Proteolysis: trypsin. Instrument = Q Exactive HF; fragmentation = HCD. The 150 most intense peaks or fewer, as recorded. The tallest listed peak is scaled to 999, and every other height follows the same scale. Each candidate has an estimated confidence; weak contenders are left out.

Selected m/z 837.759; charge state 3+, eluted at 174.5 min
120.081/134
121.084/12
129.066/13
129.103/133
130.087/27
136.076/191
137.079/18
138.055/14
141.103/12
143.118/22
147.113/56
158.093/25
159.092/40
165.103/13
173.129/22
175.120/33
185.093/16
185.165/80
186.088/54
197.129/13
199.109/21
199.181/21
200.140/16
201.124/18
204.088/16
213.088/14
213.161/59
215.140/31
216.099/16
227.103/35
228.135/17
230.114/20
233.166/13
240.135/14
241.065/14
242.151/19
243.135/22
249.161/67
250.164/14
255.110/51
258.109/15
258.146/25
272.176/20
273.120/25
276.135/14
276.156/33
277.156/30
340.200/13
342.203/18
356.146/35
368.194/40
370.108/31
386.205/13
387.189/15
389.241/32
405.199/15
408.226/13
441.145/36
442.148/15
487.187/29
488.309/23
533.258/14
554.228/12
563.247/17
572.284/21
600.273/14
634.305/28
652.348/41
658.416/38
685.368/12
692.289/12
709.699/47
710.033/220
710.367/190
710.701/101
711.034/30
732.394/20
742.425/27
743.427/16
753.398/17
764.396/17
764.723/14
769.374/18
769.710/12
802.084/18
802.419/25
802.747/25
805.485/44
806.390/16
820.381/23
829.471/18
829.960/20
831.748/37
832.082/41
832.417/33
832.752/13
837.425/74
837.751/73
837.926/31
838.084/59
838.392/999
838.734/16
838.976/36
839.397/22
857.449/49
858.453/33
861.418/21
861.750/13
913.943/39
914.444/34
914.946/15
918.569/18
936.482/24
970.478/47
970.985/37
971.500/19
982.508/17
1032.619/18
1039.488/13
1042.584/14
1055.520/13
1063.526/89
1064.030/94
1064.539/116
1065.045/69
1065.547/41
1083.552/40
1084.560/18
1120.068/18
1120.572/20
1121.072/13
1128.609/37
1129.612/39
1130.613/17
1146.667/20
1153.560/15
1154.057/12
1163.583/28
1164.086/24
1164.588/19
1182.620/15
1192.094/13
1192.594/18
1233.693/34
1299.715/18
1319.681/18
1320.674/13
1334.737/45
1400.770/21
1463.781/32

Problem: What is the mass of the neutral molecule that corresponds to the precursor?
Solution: 2510.255 Da, where the mass equals 3 times (m/z − 1.00728).

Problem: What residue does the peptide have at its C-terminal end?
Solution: That is lysine (K).

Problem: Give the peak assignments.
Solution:
ion	m/z
immonium Y	136.076
immonium F	120.081
y1-H2O	129.103
b9+i	1064.539
b9	1063.526
prec³⁺	837.751
prec³⁺+i	838.084
y1	147.113
b2	186.088
b3-H2O	255.110
y17²⁺	970.478
b9+2i	1065.547
prec-H2O³⁺+i	832.082
y6	652.348
y10	1083.552
immonium W	159.092
b4-H2O	368.194
y16²⁺	913.943
y17²⁺+i	970.985
prec-H2O³⁺	831.748
y16²⁺+i	914.444
prec-H2O³⁺+2i	832.417
y2-NH3	277.156
y20²⁺	1163.583
y1-NH3	130.087
b3	273.120
GSI internal	258.146
a2	158.093
y20²⁺+i	1164.086
b5	572.284
y19²⁺+i	1120.572
y20²⁺+2i	1164.588
y10+i	1084.560
y19²⁺	1120.068
immonium Y+i	137.079
y21²⁺+i	1192.594
y12	1319.681
y7	753.398
y9	982.508
y14²⁺	806.390
y11	1182.620
y16²⁺+2i	914.946
GSI-H2O internal	240.135
y4	408.226
b4	386.205
y19²⁺+2i	1121.072
y21²⁺	1192.094
prec-H2O³⁺+3i	832.752
y12+i	1320.674
b1	129.066
b6	685.368
immonium F+i	121.084

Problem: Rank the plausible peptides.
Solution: [+57.0215]-AGSIWINTYEHVTTQTPFGGFK
Match confidence: 85%